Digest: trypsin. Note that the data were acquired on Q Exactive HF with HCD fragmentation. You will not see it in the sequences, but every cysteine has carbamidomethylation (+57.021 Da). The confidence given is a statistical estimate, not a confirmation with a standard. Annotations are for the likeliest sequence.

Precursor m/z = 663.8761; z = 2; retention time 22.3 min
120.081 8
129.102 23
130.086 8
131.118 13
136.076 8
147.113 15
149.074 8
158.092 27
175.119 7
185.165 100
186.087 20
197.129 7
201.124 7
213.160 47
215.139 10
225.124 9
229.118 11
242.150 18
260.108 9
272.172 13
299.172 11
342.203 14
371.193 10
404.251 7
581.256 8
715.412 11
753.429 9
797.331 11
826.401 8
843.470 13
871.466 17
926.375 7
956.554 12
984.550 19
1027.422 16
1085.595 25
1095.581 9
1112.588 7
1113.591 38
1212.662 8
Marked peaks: {"y(1)+": 175.12, "y(2)+": 272.17, "y(6)+": 715.41, "y(7)+": 843.47, "y(8)+": 956.55, "y(9)+": 1085.60, "b(2)+": 242.15, "b(3)+": 371.19, "y(1)-NH3+": 158.09, "y(5)-NH3++": 299.17, "b(2)-NH3+": 225.12}
Candidate sequences:
- IQELQTQTIPR (90%)
Modified residues: none
Theoretical neutral mass: 1325.7303 Da
Error: +5.5 ppm
Matched intensity: 25%
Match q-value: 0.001
Stretches of unproven order: I1-Q2, T6-I9
Probable second peptide in the scan: NALTESEGDFDK (2+), giving y(1)+ 147.11, b(2)+ 186.09, y(5)+ 581.26, y(7)+ 797.33, y(8)+ 926.38, y(9)+ 1027.42